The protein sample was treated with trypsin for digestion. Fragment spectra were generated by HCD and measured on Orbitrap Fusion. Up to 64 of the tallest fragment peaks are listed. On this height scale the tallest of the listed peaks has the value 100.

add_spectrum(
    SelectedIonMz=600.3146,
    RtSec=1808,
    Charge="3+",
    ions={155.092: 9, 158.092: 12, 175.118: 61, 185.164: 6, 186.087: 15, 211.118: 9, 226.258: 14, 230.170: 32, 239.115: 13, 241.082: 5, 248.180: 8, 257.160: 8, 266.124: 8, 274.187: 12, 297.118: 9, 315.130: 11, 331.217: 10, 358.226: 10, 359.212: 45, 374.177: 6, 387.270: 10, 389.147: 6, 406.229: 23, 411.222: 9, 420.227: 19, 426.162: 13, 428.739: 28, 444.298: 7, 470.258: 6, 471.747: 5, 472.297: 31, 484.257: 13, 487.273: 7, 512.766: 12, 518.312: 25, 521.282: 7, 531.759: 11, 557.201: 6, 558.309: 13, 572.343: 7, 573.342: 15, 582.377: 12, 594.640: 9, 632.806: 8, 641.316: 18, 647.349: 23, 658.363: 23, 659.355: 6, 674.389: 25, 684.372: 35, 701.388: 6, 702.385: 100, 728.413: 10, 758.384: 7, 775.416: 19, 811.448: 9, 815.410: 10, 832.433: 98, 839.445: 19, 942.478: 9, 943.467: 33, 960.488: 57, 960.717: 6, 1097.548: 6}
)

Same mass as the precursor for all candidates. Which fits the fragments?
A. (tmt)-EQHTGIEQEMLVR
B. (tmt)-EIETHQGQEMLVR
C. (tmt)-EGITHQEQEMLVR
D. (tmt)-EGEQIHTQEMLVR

B, that is, (tmt)-EIETHQGQEMLVR.

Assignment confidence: 0.98
Assignments:
158.092  y1-NH3
175.118  y1
186.087  internal QG
211.118  internal TH-CO
230.170  whole tag
239.115  internal TH
257.160  y2-NH3
266.124  internal HQ
274.187  y2
297.118  internal GQE-H2O
315.130  internal GQE
331.217  a1
359.212  b1
387.270  y3
389.147  internal QEM
411.222  b5-H2O^2
420.227  b5^2
444.298  a2
471.747  y8-H2O^2
472.297  b2
484.257  b6^2
512.766  b7^2
518.312  y4
573.342  a3
594.640  precursor-NH3^3
632.806  b9-NH3^2
641.316  b9^2
647.349  y5
674.389  a4
684.372  b4-H2O
702.385  b4
758.384  y6-NH3
775.416  y6
811.448  a5
815.410  y7-NH3
832.433  y7
839.445  b5
942.478  y8-H2O
943.467  y8-NH3
960.488  y8
1097.548  y9